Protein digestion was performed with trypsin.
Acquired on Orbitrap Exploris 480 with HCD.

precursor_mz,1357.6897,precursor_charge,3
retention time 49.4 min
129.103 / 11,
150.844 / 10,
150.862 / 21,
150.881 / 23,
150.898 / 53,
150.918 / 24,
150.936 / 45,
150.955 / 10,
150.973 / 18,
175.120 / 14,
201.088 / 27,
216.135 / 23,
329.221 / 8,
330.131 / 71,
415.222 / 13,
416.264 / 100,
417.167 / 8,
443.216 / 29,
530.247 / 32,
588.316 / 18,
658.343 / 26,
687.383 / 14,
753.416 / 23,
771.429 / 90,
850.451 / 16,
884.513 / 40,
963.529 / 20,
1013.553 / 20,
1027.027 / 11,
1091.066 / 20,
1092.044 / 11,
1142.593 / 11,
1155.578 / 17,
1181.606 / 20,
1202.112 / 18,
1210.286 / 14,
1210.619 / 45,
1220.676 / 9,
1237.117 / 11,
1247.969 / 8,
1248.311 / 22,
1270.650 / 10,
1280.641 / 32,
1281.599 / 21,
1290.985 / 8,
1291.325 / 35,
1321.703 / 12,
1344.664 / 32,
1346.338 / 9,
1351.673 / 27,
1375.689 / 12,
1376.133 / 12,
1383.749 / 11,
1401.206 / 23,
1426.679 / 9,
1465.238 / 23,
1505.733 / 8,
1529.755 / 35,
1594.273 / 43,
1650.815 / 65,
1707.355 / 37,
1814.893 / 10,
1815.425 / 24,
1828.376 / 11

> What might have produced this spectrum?
AEEISKIIEEQIQSYEQRVEMSETGTVLYVGDGIAR
Estimated probability: 99%
Other possibilities: nothing close

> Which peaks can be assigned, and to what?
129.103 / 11 ?,
150.844 / 10 ?,
150.862 / 21 ?,
150.881 / 23 ?,
150.898 / 53 ?,
150.918 / 24 ?,
150.936 / 45 ?,
150.955 / 10 ?,
150.973 / 18 ?,
175.120 / 14 y1,
201.088 / 27 b2,
216.135 / 23 internal SK,
329.221 / 8 internal ISK,
330.131 / 71 b3,
415.222 / 13 a4,
416.264 / 100 y4,
417.167 / 8 ?,
443.216 / 29 b4,
530.247 / 32 b5,
588.316 / 18 y6,
658.343 / 26 b6,
687.383 / 14 y7,
753.416 / 23 b7-H2O,
771.429 / 90 b7,
850.451 / 16 y8,
884.513 / 40 b8,
963.529 / 20 y9,
1013.553 / 20 b9,
1027.027 / 11 y19²⁺,
1091.066 / 20 y20²⁺,
1092.044 / 11 ?,
1142.593 / 11 b10,
1155.578 / 17 y21²⁺,
1181.606 / 20 ?,
1202.112 / 18 b20²⁺,
1210.286 / 14 ?,
1210.619 / 45 ?,
1220.676 / 9 y12,
1237.117 / 11 y22²⁺,
1247.969 / 8 ?,
1248.311 / 22 ?,
1270.650 / 10 b11,
1280.641 / 32 y23²⁺,
1281.599 / 21 ?,
1290.985 / 8 y34³⁺,
1291.325 / 35 ?,
1321.703 / 12 y13,
1344.664 / 32 y24²⁺,
1346.338 / 9 ?,
1351.673 / 27 prec-H2O³⁺,
1375.689 / 12 b23²⁺,
1376.133 / 12 ?,
1383.749 / 11 b12,
1401.206 / 23 y25²⁺,
1426.679 / 9 ?,
1465.238 / 23 y26²⁺,
1505.733 / 8 ?,
1529.755 / 35 y27²⁺,
1594.273 / 43 y28²⁺,
1650.815 / 65 y29²⁺,
1707.355 / 37 y30²⁺,
1814.893 / 10 y32²⁺,
1815.425 / 24 ?,
1828.376 / 11 b32²⁺